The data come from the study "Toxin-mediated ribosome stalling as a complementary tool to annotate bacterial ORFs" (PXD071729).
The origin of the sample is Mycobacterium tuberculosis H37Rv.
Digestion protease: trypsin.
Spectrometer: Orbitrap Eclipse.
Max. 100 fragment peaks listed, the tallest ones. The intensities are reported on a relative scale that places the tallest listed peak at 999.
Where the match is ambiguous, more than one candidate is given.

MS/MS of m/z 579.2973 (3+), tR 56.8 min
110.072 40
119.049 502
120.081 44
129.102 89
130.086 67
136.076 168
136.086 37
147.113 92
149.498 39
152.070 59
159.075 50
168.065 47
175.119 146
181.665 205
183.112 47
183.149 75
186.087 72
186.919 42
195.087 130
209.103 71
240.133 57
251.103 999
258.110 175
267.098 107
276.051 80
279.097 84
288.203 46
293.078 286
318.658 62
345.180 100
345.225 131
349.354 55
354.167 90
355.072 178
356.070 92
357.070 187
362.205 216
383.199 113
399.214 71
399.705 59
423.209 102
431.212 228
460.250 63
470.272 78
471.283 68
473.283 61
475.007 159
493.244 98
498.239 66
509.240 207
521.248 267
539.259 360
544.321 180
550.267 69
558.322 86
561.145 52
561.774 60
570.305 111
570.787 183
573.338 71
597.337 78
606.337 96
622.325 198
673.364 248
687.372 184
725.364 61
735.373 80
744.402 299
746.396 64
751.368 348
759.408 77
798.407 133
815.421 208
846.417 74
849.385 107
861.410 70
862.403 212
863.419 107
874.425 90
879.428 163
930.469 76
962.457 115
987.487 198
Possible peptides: {"AHGTATPIGDAAEANAIR": 0.99}
Modifications: none; Theoretical neutral mass: 1734.8649 Da; Precursor error: +3.0 ppm; Matched intensity: 23%; Bond coverage: 11 of 17; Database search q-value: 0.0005; Peptide ends: one end was not made by the enzyme; Residues the ladder does not order: A1-H2, G3-T6, D10-A11, N15-A16
Assignments: 175.119: y(1), 288.203: y(2), 473.283: y(4), 544.321: y(5), 673.364: y(6), 744.402: y(7), 930.469: y(9), 987.487: y(10), 209.103: b(2), 539.259: b(6), 318.658: b(7)^2+, 798.407: y(8)-17, 399.214: y(8)-18^2+, 399.705: y(8)-17^2+, 521.248: b(6)-18, 258.110: internal DAA, 110.072: imm. H